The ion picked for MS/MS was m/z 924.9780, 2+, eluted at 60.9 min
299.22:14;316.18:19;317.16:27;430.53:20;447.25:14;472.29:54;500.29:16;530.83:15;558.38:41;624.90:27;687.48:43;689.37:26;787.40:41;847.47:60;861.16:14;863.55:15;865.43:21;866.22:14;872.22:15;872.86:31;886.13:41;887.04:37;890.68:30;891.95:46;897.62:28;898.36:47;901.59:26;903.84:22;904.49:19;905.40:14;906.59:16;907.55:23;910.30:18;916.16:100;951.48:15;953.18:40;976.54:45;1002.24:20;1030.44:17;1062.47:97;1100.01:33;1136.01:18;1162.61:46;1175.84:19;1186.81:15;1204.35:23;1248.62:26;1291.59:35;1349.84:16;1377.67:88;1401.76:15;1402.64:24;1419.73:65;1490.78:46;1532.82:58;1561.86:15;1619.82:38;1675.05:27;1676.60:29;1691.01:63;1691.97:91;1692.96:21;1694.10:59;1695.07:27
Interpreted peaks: y4 = 472.29, y6 = 787.40, y9 = 1162.61, y10 = 1291.59, y11 = 1419.73, y12 = 1532.82, b1 = 317.16, b3 = 558.38, b4 = 687.48, b5 = 847.47, b7 = 1062.47, b8 = 1248.62, b9 = 1377.67, b10 = 1490.78, b11 = 1561.86, y7-H2O = 897.62, y11-H2O = 1401.76, y11-NH3 = 1402.64, precursor-H2O²⁺ = 916.16
Best match: [TMT6plex]-SLQEC[Carbamidomethyl]SQWELALR [almost certain]
Elemental formula: C77[13C]4H130N21[15N]O25S | Calculated mass: 1847.9403 Da | Intensity explained: 43% | Observed mass: 1847.941 Da | Residues the ladder does not order: S6-Q7, L12-R13

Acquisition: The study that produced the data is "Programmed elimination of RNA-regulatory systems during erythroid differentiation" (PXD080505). Species listed for the study: Homo sapiens and Mus musculus. Sample conditions: material: sorted blood reticulocytes; method: TMT multiplexed, SPS-MS3 with FAIMS; fraction: BPRP fraction 04. The sample was digested using trypsin. Fragmentation by CID. Fragments were measured at unit resolution, so match them within 0.5 m/z.